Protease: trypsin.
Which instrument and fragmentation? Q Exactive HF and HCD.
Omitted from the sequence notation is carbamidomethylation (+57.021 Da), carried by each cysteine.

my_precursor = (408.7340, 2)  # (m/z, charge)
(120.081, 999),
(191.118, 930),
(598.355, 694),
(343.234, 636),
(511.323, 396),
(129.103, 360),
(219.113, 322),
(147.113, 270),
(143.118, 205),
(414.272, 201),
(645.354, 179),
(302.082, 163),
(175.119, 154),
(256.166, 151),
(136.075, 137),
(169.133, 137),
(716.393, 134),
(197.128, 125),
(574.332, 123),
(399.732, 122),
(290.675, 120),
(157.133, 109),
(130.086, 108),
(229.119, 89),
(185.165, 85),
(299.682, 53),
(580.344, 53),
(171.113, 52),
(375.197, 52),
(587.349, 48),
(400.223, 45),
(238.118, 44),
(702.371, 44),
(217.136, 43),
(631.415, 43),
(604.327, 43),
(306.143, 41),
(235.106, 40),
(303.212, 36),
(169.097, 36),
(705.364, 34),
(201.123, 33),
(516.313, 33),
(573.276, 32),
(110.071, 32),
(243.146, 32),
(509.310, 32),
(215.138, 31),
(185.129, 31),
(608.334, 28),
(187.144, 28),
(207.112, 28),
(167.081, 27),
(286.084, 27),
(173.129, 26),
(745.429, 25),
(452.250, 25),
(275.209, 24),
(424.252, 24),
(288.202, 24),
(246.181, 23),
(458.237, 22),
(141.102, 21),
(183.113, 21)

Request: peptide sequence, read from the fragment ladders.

At charge 2+, a precursor m/z of 408.7340 gives a neutral mass of 815.453 Da.

The y ions, taken from the C-terminus, build up from water plus a proton (19.018):
y1 147.113: +128.095 = K
y2 246.181: +99.068 = V
y3 343.234: +97.053 = P
y4 414.272: +71.038 = A
y5 511.323: +97.051 = P
y6 598.355: +87.032 = S
y7 745.429: +147.074 = F
Remaining mass between the last y ion and MH+: 71.03 = A

With a proton (1.007) as the starting point, the b ladder from the N-terminus reads:
b2 219.113: +218.106 = perhaps A + F (order unknown)
b3 306.143: +87.030 = S

Calculated mass 815.454 Da; matched peptide AFSPAPVK.

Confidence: 99%
Identified fragments:
120.081 → imm(F)
129.103 → y1-H2O
130.086 → y1-NH3
141.102 → int PA-CO
147.113 → y1
169.097 → int PA
169.133 → int PV-CO
191.118 → a2
197.128 → int PV
207.112 → int FS-CO
219.113 → b2
235.106 → int FS
246.181 → y2
256.166 → y5²⁺
290.675 → y6-H2O²⁺
299.682 → y6²⁺
306.143 → b3
343.234 → y3
399.732 → precursor-H2O²⁺
400.223 → precursor-NH3²⁺
414.272 → y4
511.323 → y5
580.344 → y6-H2O
598.355 → y6
745.429 → y7